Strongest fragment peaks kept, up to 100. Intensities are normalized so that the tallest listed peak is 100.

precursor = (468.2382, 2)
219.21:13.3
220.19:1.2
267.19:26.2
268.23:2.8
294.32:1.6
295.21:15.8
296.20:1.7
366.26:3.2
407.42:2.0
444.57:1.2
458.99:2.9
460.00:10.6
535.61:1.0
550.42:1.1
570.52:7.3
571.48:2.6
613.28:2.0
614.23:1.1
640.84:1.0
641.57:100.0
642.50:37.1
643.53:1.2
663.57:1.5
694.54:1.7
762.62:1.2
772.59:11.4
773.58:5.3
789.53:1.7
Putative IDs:
- YMAYLFK	99%
Formula: C47H66N8O10S
Monoisotopic mass: 934.4623 Da
Share of listed intensity explained: 68%
Order not shown by the fragments: none
Ion assignments: [(294.32, "y2"), (407.42, "y3"), (570.52, "y4"), (641.57, "y5"), (772.59, "y6"), (295.21, "b2"), (366.26, "b3"), (789.53, "b6"), (267.19, "a2"), (571.48, "y4 isotope"), (773.58, "y6 isotope")]

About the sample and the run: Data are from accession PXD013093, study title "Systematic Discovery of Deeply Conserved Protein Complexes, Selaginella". The sample was sourced from Selaginella moellendorffii. Sample details: run type: fraction series; material: green tissue; extract: native protein extract, size exclusion chromatography; fraction: SEC fraction 20. The peptides come from proteins digested with trypsin. The mass spectrometer used for acquisition was Orbitrap Fusion Lumos. Low-resolution MS/MS; allow 0.5 m/z on fragment masses.